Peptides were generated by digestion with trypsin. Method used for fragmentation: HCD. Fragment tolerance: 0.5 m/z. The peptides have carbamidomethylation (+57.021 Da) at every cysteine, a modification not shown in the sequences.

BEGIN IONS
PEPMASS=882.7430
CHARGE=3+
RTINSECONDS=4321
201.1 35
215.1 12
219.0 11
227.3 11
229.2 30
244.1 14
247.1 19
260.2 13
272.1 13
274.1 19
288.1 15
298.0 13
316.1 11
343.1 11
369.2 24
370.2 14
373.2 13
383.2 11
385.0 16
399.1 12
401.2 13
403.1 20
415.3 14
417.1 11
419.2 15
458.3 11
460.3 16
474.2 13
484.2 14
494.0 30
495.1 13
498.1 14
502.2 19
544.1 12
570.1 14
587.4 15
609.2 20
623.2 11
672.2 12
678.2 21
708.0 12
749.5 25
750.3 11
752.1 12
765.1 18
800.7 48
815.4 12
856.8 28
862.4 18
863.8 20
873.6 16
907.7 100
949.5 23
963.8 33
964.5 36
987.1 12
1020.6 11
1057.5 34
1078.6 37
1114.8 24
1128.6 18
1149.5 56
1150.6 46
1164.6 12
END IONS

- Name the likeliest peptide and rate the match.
  MDGDDWLTIANIISDVYDDYRR - 99%

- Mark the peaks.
  219.0: a2, 247.1: b2, 494.0: y3 or y7++, 609.2: y4, 708.0: y11++, 765.1: y12++, 800.7: y13++ or y20+++, 856.8: y14++, 907.7: y15++, 963.8: y16++, 1057.5: y17++, 1114.8: y18++, 1149.5: b20-H2O++